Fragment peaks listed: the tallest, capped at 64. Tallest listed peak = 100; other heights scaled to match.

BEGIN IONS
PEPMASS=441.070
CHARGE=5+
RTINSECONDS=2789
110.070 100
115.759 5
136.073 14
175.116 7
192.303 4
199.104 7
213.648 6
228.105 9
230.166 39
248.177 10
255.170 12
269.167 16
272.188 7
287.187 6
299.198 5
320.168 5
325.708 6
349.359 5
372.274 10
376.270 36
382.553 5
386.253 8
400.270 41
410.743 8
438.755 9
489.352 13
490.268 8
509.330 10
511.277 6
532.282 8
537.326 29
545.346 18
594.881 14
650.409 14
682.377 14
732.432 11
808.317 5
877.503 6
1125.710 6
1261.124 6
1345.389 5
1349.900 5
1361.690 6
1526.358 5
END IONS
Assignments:
ion	m/z
Imm-H	110.070
tag ion	230.166
b3²⁺	269.167
b1	287.187
b4²⁺	325.708
a2	372.274
y1	376.270
b2	400.270
b6²⁺	438.755
y2	489.352
a3	509.330
b3	537.326
y5²⁺	545.346
y6²⁺	594.881
b4	650.409
y4	732.432
Proposed sequence: (tmt)-GLHLPEHVK(tmt)NEIK(tmt) (prob. 99%)
Monoisotopic mass: 2200.3301 Da | Bonds covered: 10 of 12 | Protein match: Neurolysin, mitochondrial (Nln, Q91YP2) | Residues: 177-189 | Cleavage: one end was not made by the enzyme | Order not fixed by the main ion series: P5-E6, N10-E11

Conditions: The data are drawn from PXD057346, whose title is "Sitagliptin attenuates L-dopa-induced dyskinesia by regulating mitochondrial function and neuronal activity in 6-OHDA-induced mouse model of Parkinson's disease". The sample was taken from Mus musculus. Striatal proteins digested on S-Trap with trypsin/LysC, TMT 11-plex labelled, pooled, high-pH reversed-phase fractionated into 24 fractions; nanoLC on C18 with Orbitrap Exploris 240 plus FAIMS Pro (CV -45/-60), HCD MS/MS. Conditions of this sample: run type: fraction series; material: striatum; mixed conditions: vehicle + L-dopa and sitagliptin + L-dopa; fraction: fraction 11. Proteins were proteolysed with trypsin. How were the spectra acquired? On Orbitrap Exploris 240, using HCD.